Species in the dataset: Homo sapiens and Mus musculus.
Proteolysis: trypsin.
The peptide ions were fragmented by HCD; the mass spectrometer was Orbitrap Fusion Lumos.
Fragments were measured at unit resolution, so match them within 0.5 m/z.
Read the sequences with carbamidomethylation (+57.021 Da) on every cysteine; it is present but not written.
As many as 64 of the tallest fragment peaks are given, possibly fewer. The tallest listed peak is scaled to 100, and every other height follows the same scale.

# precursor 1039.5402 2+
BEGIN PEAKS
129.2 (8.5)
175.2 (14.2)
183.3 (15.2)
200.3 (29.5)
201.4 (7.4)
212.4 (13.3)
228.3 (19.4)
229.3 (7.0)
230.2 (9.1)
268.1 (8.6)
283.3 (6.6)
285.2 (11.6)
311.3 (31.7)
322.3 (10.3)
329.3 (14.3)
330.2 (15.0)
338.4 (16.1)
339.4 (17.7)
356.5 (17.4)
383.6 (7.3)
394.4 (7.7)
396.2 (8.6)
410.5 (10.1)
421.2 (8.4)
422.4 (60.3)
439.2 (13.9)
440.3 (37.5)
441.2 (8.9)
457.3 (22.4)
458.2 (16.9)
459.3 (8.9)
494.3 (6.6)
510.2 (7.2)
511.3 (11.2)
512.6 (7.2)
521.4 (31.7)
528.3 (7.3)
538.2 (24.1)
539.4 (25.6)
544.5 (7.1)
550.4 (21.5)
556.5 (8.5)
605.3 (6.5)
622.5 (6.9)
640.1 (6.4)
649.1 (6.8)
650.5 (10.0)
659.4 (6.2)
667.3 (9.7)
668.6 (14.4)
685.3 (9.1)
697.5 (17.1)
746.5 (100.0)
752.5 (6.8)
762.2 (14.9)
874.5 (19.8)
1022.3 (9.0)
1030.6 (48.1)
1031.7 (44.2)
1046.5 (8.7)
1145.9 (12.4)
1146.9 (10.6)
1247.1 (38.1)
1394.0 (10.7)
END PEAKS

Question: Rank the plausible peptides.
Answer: QVGATVEFTVGDKPVNNFR
Est. probability: 99%
Could also be: nothing close

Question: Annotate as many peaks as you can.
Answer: 175.2 = y1, 200.3 = a2, 228.3 = b2, 268.1 = b3-17, 285.2 = b3, 322.3 = y2, 338.4 = b4-18, 339.4 = b4-17, 356.5 = b4, 440.3 = b5-17, 441.2 = b5-17 M+1, 457.3 = b5, 528.3 = a6, 539.4 = b6-17, 550.4 = y4, 556.5 = b6, 668.6 = b7-17, 697.5 = y12^2, 746.5 = y6, 762.2 = y13^2, 874.5 = y7, 1030.6 = precursor-18^2, 1145.9 = y10, 1146.9 = y10 M+1, 1394.0 = y12